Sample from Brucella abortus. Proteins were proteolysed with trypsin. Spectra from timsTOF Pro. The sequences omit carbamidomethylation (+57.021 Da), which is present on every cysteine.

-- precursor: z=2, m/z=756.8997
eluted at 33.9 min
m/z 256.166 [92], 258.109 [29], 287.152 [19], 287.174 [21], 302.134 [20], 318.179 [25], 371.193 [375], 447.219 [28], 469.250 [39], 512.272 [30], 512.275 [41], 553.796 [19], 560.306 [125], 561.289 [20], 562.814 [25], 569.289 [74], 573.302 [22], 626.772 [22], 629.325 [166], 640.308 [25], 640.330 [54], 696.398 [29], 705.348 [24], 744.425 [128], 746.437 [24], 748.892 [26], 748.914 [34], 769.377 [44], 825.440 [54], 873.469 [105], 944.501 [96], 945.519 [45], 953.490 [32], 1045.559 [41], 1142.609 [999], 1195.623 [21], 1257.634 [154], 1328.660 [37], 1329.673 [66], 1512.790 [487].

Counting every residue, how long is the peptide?
Length: 15 residues.

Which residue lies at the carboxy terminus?
That is lysine (K).

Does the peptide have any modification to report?
Modifications to report: none.

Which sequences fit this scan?
LAADPTAELALEGNK [99%]

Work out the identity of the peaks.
{"318.179": "y3", "447.219": "y4", "560.306": "y5", "744.425": "y7", "873.469": "y8", "944.501": "y9", "1045.559": "y10", "1142.609": "y11", "1257.634": "y12", "629.325": "y12^2", "1328.660": "y13", "256.166": "b3", "371.193": "b4", "569.289": "b6", "640.330": "b7", "769.377": "b8", "953.490": "b10", "1195.623": "b12", "1512.790": "precursor", "258.109": "internal-AAD", "302.134": "internal-TAE", "512.272": "internal-PTAEL"}

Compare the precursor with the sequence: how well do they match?
With a calculated m/z of 756.8988, the error comes to +1.1 ppm.

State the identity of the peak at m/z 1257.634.
The peak at m/z 1257.634 is assigned to y12, which represents the last 12 residues (DPTAELALEGNK), charge 1+.

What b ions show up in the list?
b3, b4, b6, b7, b8, b10 and b12.